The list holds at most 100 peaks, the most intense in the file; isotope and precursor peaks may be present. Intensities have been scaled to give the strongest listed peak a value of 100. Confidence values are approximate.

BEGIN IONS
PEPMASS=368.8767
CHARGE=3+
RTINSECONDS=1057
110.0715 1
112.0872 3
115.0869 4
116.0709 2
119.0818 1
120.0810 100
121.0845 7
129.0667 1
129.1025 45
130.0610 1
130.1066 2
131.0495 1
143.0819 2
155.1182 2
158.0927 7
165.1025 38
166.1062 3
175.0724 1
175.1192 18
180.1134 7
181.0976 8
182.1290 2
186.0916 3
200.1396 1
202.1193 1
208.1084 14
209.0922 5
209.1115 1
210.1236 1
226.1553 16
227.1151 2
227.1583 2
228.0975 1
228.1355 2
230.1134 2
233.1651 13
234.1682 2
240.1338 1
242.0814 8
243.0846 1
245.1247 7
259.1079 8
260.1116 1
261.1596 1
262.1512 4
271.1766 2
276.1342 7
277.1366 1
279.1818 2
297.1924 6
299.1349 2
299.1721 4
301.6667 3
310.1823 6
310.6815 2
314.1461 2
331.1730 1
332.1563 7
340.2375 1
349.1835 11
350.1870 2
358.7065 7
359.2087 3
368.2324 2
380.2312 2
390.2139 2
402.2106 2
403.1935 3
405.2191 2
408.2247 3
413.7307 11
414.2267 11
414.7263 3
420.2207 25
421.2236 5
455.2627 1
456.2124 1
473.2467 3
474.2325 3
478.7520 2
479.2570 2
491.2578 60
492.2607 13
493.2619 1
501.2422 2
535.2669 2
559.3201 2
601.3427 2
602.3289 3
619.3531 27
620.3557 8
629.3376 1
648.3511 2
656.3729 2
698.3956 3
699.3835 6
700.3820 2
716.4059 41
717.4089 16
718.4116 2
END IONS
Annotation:
immonium R-NH3: 112.0872
internal AA-CO: 115.0869
immonium F: 120.0810
immonium F 13C: 121.0845
internal AA: 143.0819
y1-NH3: 158.0927
internal SS: 175.0724
y1: 175.1192
internal KA: 200.1396
internal PK: 226.1553
internal PK 13C: 227.1583
internal AAS: 230.1134
a2: 233.1651
a2 13C: 234.1682
y2-NH3: 245.1247
b2: 261.1596
y2: 262.1512
internal KAA: 271.1766
internal FQ: 276.1342
internal FQ 13C: 277.1366
internal PKA: 297.1924
b5-NH3++: 299.1721
y6-NH3++: 301.6667
y6++: 310.1823
y6++ 13C: 310.6815
y3-H2O: 331.1730
y3-NH3: 332.1563
y3: 349.1835
y3 13C: 350.1870
y7++: 358.7065
y7++ 13C: 359.2087
internal PKAA: 368.2324
y4-H2O: 402.2106
y4-NH3: 403.1935
b8-NH3++: 413.7307
y8-NH3++: 414.2267
y8-NH3++ 13C: 414.7263
y4: 420.2207
y4 13C: 421.2236
internal PKAAS: 455.2627
y5-H2O: 473.2467
y5-NH3: 474.2325
y5: 491.2578
y5 13C: 492.2607
y5 13C2: 493.2619
y6-H2O: 601.3427
y6-NH3: 602.3289
y6: 619.3531
y6 13C: 620.3557
y7-H2O: 698.3956
y7-NH3: 699.3835
y7-NH3 13C: 700.3820
y7: 716.4059
y7 13C: 717.4089
y7 13C2: 718.4116
Peptide: LFQPKAASSR
Assignment confidence: 0.99
Could also be: none found
Monoisotopic mass: 1103.6087 Da
Precursor error: -0.4 ppm
Matched intensity: 72%
Measured neutral mass: 1103.608 Da
Residues the ladder does not order: L1-F2

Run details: The sample: run type: standard. Fragmentation used: HCD. Sample: chemically synthesised peptides.